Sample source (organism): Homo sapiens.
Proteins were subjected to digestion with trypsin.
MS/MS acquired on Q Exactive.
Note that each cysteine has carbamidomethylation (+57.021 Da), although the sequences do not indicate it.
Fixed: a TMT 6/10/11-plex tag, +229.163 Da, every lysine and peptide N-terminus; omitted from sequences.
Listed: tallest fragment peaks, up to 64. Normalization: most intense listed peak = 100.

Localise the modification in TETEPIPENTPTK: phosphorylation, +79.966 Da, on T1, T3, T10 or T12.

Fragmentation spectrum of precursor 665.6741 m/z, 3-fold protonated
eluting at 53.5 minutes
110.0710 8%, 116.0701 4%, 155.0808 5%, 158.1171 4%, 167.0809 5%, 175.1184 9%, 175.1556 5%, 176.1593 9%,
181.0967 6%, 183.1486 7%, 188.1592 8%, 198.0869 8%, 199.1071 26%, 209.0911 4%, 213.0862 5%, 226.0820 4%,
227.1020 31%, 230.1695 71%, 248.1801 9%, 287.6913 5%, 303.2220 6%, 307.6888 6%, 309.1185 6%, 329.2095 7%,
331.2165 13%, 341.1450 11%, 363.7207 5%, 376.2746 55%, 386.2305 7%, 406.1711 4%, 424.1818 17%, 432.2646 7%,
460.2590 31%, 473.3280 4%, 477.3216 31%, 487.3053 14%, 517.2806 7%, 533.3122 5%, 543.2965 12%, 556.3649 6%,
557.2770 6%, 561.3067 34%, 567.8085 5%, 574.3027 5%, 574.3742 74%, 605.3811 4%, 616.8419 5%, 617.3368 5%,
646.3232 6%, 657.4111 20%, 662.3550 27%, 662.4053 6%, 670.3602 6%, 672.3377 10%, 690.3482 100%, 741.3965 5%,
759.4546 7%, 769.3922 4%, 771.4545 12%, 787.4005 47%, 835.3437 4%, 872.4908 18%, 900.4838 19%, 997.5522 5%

The modification lies on T10, hence TETEPIPENT[+79.9663]PTK. The evidence from y3(2+) at 287.6913, y2 at 477.3216 and y3 at 574.3742 fits T10 and not T12. The site that agrees with b3 at 561.3067, b4 at 690.3482 and b5 at 787.4005 is T10 and not T3. Supporting ion data: b3 at 561.3067, b4 at 690.3482 and b5 at 787.4005. Fit: T10, not T1.

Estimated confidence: firm
Ions assigned: 690.3482 [b4]; 574.3742 [y3]; 230.1695 [whole tag]; 376.2746 [y1]; 787.4005 [b5]; 561.3067 [b3]; 460.2590 [b2]; 227.1020 [int(EP)]; 477.3216 [y2]; 662.3550 [a4]; 199.1071 [int(PT)]; 657.4111 [y4-H3PO4]; 900.4838 [b6]; 872.4908 [a6]; 331.2165 [b1]; 771.4545 [y5-H3PO4]; 543.2965 [b3-H2O]; 341.1450 [int(PEN)]; 672.3377 [b4-H2O]; 432.2646 [a2]; 386.2305 [y5-H3PO4(2+)]; 329.2095 [y4-H3PO4(2+)]; 303.2220 [a1]; 556.3649 [y3-H2O]; 181.0967 [int(PT-H2O)]; 533.3122 [a3]; 287.6913 [y3(2+)]; 769.3922 [b5-H2O]; 209.0911 [int(EP-H2O)]